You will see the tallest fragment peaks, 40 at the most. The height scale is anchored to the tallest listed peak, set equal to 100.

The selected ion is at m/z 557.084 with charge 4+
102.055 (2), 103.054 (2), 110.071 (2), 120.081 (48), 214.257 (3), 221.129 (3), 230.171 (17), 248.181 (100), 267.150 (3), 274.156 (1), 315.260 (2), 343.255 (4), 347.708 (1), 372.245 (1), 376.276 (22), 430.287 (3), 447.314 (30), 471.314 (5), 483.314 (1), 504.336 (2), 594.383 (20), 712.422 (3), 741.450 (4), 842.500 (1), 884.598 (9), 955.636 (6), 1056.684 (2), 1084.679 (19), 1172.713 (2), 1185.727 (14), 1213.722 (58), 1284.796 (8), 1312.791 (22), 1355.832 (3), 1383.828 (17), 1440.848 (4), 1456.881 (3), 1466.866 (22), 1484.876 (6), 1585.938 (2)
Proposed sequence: [TMT6plex]-LSPK[TMT6plex]AEEVATFFAK[TMT6plex] - firm
Mods: a TMT 6/10/11-plex tag on the N-terminus, a TMT 6/10/11-plex tag on K4 and a TMT 6/10/11-plex tag on K14
Formula: C96[13C]12H172N19[15N]3O27
Calculated monoisotopic mass: 2224.3076 Da
Share of listed intensity explained: 72%
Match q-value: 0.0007
From protein: DNA topoisomerase 1 (TOP1, P11387)
Taxon: Homo sapiens
Observed mass: 2224.307 Da
Order not fixed by the main ion series: P3-K4
Identified fragments: 102.055 (immonium E); 120.081 (immonium F); 230.171 (whole tag); 315.260 (a1); 343.255 (b1); 376.276 (y1); 430.287 (b2); 447.314 (y2); 594.383 (y3); 741.450 (y4); 842.500 (y5); 884.598 (b4); 955.636 (b5); 1056.684 (a6); 1084.679 (b6); 1185.727 (a7); 1213.722 (b7); 1284.796 (a8); 1312.791 (b8); 1355.832 (a9); 1383.828 (b9); 1456.881 (a10); 1466.866 (b10-H2O); 1484.876 (b10)

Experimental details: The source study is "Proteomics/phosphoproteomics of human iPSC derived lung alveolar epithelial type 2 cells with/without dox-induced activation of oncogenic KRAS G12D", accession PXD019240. The sample material stems from Homo sapiens. Recorded for this sample: strain: iPSC line with NKX2-1 GFP and SFTPC tdTomato reporters; material: iPSC-derived alveolar epithelial type 2 cells; genotype: doxycycline-inducible KRAS G12D in AAVS1; extract: whole proteome; tmt mix: doxycycline vs vehicle. Enzyme used for proteolysis: trypsin. Data were collected on Q Exactive HF-X. Processing: isotope clusters collapsed and converted to charge 1; other peaks left as measured.